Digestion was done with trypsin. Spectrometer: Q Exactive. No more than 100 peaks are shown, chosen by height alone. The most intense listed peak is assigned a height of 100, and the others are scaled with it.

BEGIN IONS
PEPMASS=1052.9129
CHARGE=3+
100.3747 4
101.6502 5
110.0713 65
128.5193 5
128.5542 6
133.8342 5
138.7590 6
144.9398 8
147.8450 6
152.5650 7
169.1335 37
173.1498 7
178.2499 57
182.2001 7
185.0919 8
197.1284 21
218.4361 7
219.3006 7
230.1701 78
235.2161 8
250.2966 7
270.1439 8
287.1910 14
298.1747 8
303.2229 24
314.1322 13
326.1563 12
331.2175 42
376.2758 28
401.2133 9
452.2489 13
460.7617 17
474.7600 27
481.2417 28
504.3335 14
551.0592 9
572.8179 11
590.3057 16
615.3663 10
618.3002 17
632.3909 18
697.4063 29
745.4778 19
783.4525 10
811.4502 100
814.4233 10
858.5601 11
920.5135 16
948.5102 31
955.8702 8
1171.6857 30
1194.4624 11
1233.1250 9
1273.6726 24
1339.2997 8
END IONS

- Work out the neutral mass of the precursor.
  3155.717 Da, which is the difference m/z − 1.00728 multiplied by 3.

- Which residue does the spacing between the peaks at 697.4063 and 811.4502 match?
  The spacing comes out at 114.0439. That corresponds to asparagine (N), residue mass 114.0429.

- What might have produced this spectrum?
    (tmt)-TPPTANHPVEPVTSVTQPSELLQQK(tmt) (confident)

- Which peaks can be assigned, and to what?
  110.0713: immonium H, 169.1335: internal PV-CO, 185.0919: internal PS, 197.1284: internal PV, 230.1701: cleaved tag, 270.1439: internal PTA, 298.1747: internal PVT, 303.2229: a1, 314.1322: internal PSE, 331.2175: b1, 376.2758: y1, 474.7600: b7 2+, 481.2417: internal PPTAN, 504.3335: y2, 572.8179: b9 2+, 615.3663: y3-NH3, 618.3002: internal PPTANH, 632.3909: y3, 697.4063: b5, 745.4778: y4, 783.4525: a6, 811.4502: b6, 858.5601: y5, 920.5135: a7, 948.5102: b7, 1171.6857: y8, 1273.6726: b10